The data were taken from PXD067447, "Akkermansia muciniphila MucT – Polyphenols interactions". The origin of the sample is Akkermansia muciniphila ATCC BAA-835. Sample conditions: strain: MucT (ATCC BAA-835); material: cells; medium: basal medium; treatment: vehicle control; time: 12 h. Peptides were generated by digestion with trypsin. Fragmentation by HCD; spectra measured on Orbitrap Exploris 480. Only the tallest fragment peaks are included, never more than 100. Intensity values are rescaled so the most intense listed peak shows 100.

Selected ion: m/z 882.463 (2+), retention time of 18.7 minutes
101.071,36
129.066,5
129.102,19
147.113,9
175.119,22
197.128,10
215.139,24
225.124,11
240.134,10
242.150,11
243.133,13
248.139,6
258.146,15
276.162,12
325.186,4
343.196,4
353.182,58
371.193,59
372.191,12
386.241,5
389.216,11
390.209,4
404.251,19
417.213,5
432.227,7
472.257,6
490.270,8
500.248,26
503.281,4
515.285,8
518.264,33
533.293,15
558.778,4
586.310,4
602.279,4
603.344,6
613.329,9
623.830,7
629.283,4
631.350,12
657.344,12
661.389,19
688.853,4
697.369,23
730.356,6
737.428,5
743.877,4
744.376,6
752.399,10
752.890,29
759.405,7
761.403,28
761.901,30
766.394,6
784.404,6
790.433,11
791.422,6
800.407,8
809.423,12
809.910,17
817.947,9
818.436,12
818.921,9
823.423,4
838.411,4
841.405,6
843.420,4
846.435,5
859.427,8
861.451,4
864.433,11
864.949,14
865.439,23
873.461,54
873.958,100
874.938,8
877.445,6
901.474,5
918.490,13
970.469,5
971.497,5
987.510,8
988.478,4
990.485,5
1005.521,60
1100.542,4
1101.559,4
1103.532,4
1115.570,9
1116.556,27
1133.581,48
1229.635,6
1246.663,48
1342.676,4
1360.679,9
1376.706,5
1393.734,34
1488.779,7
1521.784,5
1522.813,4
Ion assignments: 101.07 [Imm-Q], 129.10 [y1-18], 147.11 [y1], 215.14 [a2], 225.12 [b2-18], 242.15 [internal LQ], 243.13 [b2], 258.15 [y2-18], 343.20 [a3], 353.18 [b3-18], 371.19 [b3], 386.24 [y3-18], 389.22 [internal LQF], 404.25 [y3], 490.27 [a4], 500.25 [b4-18], 515.29 [y4-18], 518.26 [b4], 533.29 [y4], 558.78 [y9-17^2], 613.33 [b5-18], 623.83 [y10^2], 631.35 [b5], 661.39 [y5], 688.85 [y11-17^2], 697.37 [y11^2], 752.40 [y12-18^2], 752.89 [y12-17^2], 759.41 [b6], 761.40 [y12^2], 761.90 [y12^2 M+1], 790.43 [y6], 800.41 [b13-18^2], 817.95 [y13^2], 818.44 [a7], 846.44 [b7], 873.46 [prec-18^2], 873.96 [prec-17^2], 901.47 [y7-17], 918.49 [y7], 987.51 [y8-18], 1005.52 [y8], 1103.53 [b9], 1115.57 [y9-18], 1116.56 [y9-17], 1133.58 [y9], 1229.64 [y10-17], 1246.66 [y10], 1342.68 [b11-18], 1360.68 [b11], 1376.71 [y11-17], 1393.73 [y11], 1488.78 [b12], 1521.78 [y12]
Candidates: {"ELQFLQSQEKEKEK": "99%"}
Modified residues: none
Formula: C77H126N20O27
Theoretical neutral mass: 1762.9101 Da
Explained intensity: 76%
Bond coverage: 13 of 13
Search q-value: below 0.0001
From protein: RNA polymerase, sigma-24 subunit, ECF subfamily (Amuc_1517, B2ULF1)
Protein's organism: Akkermansia muciniphila
Observed mass: 1762.911 Da
Order taken from the database: none